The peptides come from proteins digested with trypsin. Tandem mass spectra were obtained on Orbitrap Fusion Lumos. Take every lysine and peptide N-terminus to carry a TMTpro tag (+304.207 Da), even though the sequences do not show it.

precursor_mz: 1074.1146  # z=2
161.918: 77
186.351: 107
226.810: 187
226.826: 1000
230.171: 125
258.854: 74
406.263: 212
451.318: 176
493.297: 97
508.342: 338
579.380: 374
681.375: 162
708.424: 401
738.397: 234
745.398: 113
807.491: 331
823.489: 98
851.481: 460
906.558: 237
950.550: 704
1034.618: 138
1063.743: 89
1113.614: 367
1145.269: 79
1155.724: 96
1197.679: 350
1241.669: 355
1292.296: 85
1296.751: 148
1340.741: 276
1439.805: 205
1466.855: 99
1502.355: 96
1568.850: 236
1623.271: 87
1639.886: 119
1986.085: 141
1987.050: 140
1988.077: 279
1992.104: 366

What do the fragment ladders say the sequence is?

The precursor at m/z 1074.1146 with charge 2+ has a neutral mass of 2146.215 Da.

With water plus a proton (19.018) as the starting point, the y ladder from the C-terminus reads:
y1 451.318: +432.300 = K(+304.21)
y2 508.342: +57.024 = G
y3 579.380: +71.038 = A
y4 708.424: +129.044 = E
y5 807.491: +99.067 = V
y6 906.558: +99.067 = V
y7 1034.618: +128.060 = Q
y8 1197.679: +163.061 = Y
y9 1296.751: +99.072 = V
y11 1466.855: +170.104 = possibly A + V, or G + L/I
The whole peptide (MH+) lies 680.37 above the last y ion, matching residues not identified by this step

Series: b; read from: N-terminus; start: a proton (1.007):
b1 406.263: +405.256 = T with the terminal +304.21
b2 493.297: +87.034 = S
b4 681.375: +188.078 = possibly G + M, or S + T
b5 738.397: +57.022 = G
b6 851.481: +113.084 = L/I
b7 950.550: +99.069 = V
b8 1113.614: +163.064 = Y
b9 1241.669: +128.055 = Q
b10 1340.741: +99.072 = V
b11 1439.805: +99.064 = V
b12 1568.850: +129.045 = E
b13 1639.886: +71.036 = A
MH+ - H2O - last b ion: 489.33 = possibly G + K(+304.21)

The steps fix TS<188.078>GLVYQVVEAGK, where a mass stands for residues that they leave open. L stands for leucine or isoleucine, which have the same mass.

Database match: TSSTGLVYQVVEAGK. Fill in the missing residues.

Gap 188.078 -> ST (188.080)
The peptide's calculated mass is 2146.213 Da.

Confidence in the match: 0.99
Fragment ions: [(406.26, "b1"), (451.32, "y1"), (493.30, "b2"), (508.34, "y2"), (579.38, "y3"), (681.38, "b4"), (708.42, "y4"), (738.40, "b5"), (807.49, "y5"), (823.49, "a6"), (851.48, "b6"), (906.56, "y6"), (950.55, "b7"), (1034.62, "y7"), (1113.61, "b8"), (1197.68, "y8"), (1241.67, "b9"), (1296.75, "y9"), (1340.74, "b10"), (1439.81, "b11"), (1466.86, "y11"), (1568.85, "b12"), (1639.89, "b13")]